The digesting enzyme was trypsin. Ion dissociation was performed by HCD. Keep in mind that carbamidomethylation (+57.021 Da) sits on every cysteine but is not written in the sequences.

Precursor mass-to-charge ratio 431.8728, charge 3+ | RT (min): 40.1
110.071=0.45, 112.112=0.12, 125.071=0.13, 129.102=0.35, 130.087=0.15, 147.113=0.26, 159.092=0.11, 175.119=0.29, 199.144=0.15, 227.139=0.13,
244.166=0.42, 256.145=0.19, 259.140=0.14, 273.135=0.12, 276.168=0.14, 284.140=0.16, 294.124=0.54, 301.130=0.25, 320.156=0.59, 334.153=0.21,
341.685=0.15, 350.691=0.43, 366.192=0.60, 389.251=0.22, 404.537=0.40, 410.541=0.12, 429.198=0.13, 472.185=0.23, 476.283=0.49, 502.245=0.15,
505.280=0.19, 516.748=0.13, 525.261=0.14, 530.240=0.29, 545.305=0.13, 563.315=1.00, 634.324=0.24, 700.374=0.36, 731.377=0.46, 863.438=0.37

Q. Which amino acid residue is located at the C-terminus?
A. R, arginine.

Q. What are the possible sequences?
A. M(ox)PWYHSSLTR [99%]

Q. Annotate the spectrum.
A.
y5: 563.32
y4: 476.28
imm. H: 110.07
y6^2: 350.69
y7: 863.44
y6: 700.37
y1: 175.12
b4-64: 530.24
internal YH: 301.13
y3: 389.25
internal PW-28: 256.15
internal PW: 284.14
y6-18^2: 341.69
y2: 276.17
y2-17: 259.14
y8^2: 525.26
y8-17^2: 516.75
y5-18: 545.31
parent-64^3: 410.54
internal YH-28: 273.14
imm. W: 159.09

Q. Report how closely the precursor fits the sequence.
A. The calculated m/z is 431.8730, so the error is -0.5 ppm.

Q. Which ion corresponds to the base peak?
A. The ion observed at m/z 563.315 is y5. It represents the last 5 residues (SSLTR), charge 1+.

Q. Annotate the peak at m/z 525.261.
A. Ion y8^2 is the peak at m/z 525.261: the last 8 residues (WYHSSLTR), charge 2+.

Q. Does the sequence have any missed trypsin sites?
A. The peptide contains none.